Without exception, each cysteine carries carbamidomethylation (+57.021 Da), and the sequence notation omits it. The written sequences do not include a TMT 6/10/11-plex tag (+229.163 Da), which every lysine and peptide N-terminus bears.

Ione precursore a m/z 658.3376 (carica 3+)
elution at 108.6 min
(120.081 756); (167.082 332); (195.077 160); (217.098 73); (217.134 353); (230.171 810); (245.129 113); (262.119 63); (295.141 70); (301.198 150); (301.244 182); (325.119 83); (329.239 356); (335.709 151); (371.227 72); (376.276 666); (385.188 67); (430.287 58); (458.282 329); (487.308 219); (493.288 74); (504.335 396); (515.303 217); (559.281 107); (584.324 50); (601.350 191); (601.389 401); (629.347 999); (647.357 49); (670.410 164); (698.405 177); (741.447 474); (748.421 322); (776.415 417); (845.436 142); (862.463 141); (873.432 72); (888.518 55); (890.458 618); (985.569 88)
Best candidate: VEGNFNPFAS(+79.97)PQK
Certainty: 99%
Molecular formula: C81[13C]8H136N19[15N]2O27P
Calculated mass: 1971.9861 Da
Precursor error: +2.5 ppm
Cleavages seen: 9 of 12
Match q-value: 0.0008
Source protein: Protein ILRUN (Ilrun, Q3TT38)
Order not shown by the fragments: P7-S10
Annotation:
* 376.276 = y1
* 504.335 = y2
* 601.389 = y3
* 301.198 = y3++
* 329.239 = b1
* 458.282 = b2
* 515.303 = b3
* 629.347 = b4
* 776.415 = b5
* 890.458 = b6
* 670.410 = y4-H3PO4
* 335.709 = y4-H3PO4++
* 741.447 = y5-H3PO4
* 371.227 = y5-H3PO4++
* 888.518 = y6-H3PO4
* 985.569 = y7-H3PO4
* 493.288 = y7-H3PO4++
* 873.432 = b6-NH3
* 301.244 = a1
* 430.287 = a2
* 487.308 = a3
* 601.350 = a4
* 748.421 = a5
* 862.463 = a6
* 217.134 = internal PF-CO
* 245.129 = internal PF
* 262.119 = internal NF
* 120.081 = imm. F
* 230.171 = whole tag

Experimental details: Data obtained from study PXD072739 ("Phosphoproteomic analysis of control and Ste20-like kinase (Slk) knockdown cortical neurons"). The biological source of the sample is Mus musculus. Sample conditions: material: cultured cortical neurons; time: 14-15 days in vitro; medium: Basal Medium Eagle with B-27, FBS, glucose, L-glutamine; extract: phosphopeptide enrichment; mixed conditions: control vector (channels 126-128C) and Slk knockdown shRNA (channels 129N-131). Digested with trypsin. Which instrument and fragmentation? Q Exactive and HCD.